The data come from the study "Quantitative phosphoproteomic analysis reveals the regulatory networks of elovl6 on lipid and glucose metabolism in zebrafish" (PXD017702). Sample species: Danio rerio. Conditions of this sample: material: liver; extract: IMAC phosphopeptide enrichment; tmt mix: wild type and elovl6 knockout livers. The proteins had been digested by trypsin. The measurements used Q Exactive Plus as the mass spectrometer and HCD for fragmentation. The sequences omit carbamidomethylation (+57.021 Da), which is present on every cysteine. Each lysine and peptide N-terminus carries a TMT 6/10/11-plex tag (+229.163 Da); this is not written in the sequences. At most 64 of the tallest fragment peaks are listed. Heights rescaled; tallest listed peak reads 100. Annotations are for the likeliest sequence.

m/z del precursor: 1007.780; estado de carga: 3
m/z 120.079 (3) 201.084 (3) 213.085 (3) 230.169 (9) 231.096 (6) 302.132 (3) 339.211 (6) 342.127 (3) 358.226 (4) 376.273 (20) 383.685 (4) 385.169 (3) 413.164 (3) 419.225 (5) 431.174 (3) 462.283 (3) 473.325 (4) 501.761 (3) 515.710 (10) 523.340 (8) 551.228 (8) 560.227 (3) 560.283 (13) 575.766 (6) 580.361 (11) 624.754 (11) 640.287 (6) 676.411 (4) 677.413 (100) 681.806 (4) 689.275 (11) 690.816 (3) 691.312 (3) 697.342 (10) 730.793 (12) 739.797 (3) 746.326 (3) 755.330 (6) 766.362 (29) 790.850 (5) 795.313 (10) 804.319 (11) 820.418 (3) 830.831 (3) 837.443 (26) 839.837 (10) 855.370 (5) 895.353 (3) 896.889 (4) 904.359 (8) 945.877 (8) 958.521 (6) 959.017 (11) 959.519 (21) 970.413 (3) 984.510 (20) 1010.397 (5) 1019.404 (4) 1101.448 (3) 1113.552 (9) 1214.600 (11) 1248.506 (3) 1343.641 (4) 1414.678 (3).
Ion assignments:
m/z 120.079: Imm-F
m/z 201.084: AE internal
m/z 213.085: ET-18 internal
m/z 230.169: cleaved tag
m/z 231.096: ET internal
m/z 302.132: TEA internal
m/z 339.211: y4(2+)
m/z 358.226: b1
m/z 376.273: y1
m/z 383.685: b5-98(2+)
m/z 385.169: PSAE internal
m/z 419.225: y5(2+)
m/z 431.174: AEET internal
m/z 515.710: b7-18(2+)
m/z 523.340: y2
m/z 551.228: b8-18(2+)
m/z 560.227: b8(2+)
m/z 560.283: b3
m/z 575.766: b9-98(2+)
m/z 580.361: y3
m/z 624.754: b9(2+)
m/z 640.287: b10-98(2+)
m/z 677.413: y4
m/z 689.275: b10(2+)
m/z 690.816: b11-98(2+)
m/z 691.312: b11-98(2+) M+1
m/z 697.342: b4
m/z 730.793: b11-18(2+)
m/z 739.797: b11(2+)
m/z 755.330: b12-98(2+)
m/z 766.362: b5-98
m/z 790.850: b13-98(2+)
m/z 795.313: b12-18(2+)
m/z 804.319: b12(2+)
m/z 820.418: y5-17
m/z 830.831: b13-18(2+)
m/z 837.443: y5
m/z 839.837: b13(2+)
m/z 855.370: b14-98(2+)
m/z 895.353: b14-18(2+)
m/z 904.359: b14(2+)
m/z 945.877: b15-18(2+)
m/z 970.413: b16-98(2+)
m/z 984.510: y6
m/z 1010.397: b16-18(2+)
m/z 1019.404: b16(2+)
m/z 1101.448: b8-18
m/z 1113.552: y7
m/z 1214.600: y8
m/z 1248.506: b9
m/z 1343.641: y9
m/z 1414.678: y10
Best match: QSDHS[Phospho]PSAEETEAETEFCPGFK (prob. 0.99)
PTMs: phosphorylation on S5 | Monoisotopic mass: 3020.3153 Da | Backbone bonds with an ion: 17 of 21 | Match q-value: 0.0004 | From protein: Exosome complex component 10 (exosc10, F1Q5Q7) | Protein positions: 13-34